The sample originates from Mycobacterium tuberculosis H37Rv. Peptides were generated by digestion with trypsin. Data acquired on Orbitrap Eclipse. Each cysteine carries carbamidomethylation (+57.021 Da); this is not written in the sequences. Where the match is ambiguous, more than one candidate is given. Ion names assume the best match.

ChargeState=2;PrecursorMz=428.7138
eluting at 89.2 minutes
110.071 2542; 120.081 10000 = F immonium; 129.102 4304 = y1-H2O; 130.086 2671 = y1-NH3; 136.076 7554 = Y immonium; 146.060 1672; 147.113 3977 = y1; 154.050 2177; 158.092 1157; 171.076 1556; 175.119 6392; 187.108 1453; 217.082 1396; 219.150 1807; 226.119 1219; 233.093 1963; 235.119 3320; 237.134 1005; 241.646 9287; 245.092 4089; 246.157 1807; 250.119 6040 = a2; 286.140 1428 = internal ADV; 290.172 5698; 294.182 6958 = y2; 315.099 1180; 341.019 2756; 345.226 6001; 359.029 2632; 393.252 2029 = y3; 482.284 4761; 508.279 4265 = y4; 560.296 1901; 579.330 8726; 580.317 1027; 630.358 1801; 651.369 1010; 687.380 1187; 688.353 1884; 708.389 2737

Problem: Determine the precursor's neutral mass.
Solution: 855.413 Da [(m/z − 1.00728) × 2].

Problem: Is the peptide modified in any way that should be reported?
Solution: No, there is none to report.

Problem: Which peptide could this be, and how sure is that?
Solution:
1. NYADVFK (99%)

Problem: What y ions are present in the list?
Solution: y1, y2, y3 and y4.